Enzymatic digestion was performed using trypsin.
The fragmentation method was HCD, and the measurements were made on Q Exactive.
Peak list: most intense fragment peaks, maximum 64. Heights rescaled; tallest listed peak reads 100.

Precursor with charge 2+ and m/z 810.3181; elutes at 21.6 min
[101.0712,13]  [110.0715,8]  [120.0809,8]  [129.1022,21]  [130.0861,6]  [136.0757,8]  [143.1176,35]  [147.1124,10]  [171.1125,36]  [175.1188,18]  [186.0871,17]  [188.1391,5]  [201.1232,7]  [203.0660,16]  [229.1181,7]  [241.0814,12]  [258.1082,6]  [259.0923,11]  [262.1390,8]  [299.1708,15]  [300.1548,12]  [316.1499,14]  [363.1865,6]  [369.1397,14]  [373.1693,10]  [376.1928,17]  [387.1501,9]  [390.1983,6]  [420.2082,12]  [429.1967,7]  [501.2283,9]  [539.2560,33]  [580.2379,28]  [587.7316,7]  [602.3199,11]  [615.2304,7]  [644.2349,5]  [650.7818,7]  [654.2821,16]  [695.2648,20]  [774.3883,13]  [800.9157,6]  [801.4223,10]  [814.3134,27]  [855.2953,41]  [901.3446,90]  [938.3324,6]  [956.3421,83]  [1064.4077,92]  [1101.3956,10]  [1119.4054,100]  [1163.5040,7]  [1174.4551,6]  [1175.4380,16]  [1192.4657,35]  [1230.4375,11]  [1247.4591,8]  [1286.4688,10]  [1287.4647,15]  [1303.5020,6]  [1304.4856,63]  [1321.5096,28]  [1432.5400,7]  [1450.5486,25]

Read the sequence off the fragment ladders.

The neutral mass is 1618.622 Da for the 2+ precursor at m/z 810.3181.

For the y series, read from the C-terminus and start from water plus a proton (19.018):
y1 147.1124: +128.0946 = K
y2 262.1390: +115.0266 = D
y3 363.1865: +101.0475 = T
y4 420.2082: +57.0217 = G
y5 580.2379: +160.0297 = C(+57.02)
y6 695.2648: +115.0269 = D
y7 855.2953: +160.0305 = C(+57.02)
y8 956.3421: +101.0468 = T
y9 1119.4054: +163.0633 = Y
y10 1247.4591: +128.0537 = Q
y11 1304.4856: +57.0265 = G
Final y -> MH+: 315.14 = a gap, left open

Start at 1.007 (a proton) and follow the b series from the N-terminus:
b2 203.0660: +202.0587 = a gap, perhaps A + M, or D + S
b3 316.1499: +113.0839 = L/I
b4 373.1693: +57.0194 = G
b5 501.2283: +128.0590 = Q

What the steps support is (202.0587 Da)LGQYTC[+57.0215]DC[+57.0215]GTDK; they leave the rest open. Read L as L or I.

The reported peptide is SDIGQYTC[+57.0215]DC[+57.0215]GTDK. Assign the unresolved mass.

SD accounts for the 202.0587 gap (calc. 202.059).
Whole peptide: calculated 1618.624 Da, measured 1618.622.

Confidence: confident
Labelled peaks: {"y1+": 147.1124, "y2+": 262.1390, "y3+": 363.1865, "y4+": 420.2082, "y5+": 580.2379, "y6+": 695.2648, "y7+": 855.2953, "y8+": 956.3421, "y9+": 1119.4054, "y10+": 1247.4591, "y11+": 1304.4856, "b2+": 203.0660, "b3+": 316.1499, "b4+": 373.1693, "b5+": 501.2283, "y1-H2O+": 129.1022, "y1-NH3+": 130.0861, "y8-H2O+": 938.3324, "y9-H2O+": 1101.3956, "y10-NH3+": 1230.4375, "y10-H2O++": 615.2304, "y11-H2O+": 1286.4688, "y11-NH3+": 1287.4647, "y11-NH3++": 644.2349, "internal-IG-CO": 143.1176, "internal-IG": 171.1125, "internal-GQ": 186.0871, "internal-DI-CO": 201.1232, "internal-DI": 229.1181, "internal-IGQ": 299.1708, "imm(Q)": 101.0712, "imm(Y)": 136.0757}